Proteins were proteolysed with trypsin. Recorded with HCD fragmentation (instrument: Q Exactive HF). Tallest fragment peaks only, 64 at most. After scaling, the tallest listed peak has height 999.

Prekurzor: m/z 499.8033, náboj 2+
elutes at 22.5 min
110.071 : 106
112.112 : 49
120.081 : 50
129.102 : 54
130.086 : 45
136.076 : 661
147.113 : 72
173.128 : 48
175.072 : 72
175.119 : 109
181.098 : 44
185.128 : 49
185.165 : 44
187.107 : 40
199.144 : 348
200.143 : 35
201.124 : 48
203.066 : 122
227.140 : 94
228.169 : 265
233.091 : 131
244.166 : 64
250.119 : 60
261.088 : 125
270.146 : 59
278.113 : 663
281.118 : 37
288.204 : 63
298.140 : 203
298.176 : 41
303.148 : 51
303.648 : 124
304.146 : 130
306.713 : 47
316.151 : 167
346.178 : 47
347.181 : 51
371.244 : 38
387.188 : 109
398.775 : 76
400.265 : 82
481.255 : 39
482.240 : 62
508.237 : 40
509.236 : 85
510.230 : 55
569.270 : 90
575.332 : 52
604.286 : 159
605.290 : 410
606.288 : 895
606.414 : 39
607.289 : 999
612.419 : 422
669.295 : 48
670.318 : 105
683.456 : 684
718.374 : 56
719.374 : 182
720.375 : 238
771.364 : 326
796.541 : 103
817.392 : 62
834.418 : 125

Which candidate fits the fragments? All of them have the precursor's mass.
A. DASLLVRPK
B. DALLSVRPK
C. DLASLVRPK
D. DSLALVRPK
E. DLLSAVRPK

D (DSLALVRPK). A count of matched b and y ions gives 6 for A, 3 for B, 6 for C, 11 for D and 3 for E.

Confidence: 99%
Identified fragments: y1-H2O 129.102, y1-NH3 130.086, y1 147.113, a2 175.072, b2 203.066, y2-NH3 227.140, y2 244.166, b3-H2O 298.140, y5²⁺ 306.713, b3 316.151, b4 387.188, y7²⁺ 398.775, y3 400.265, y5 612.419, y6 683.456, y7 796.541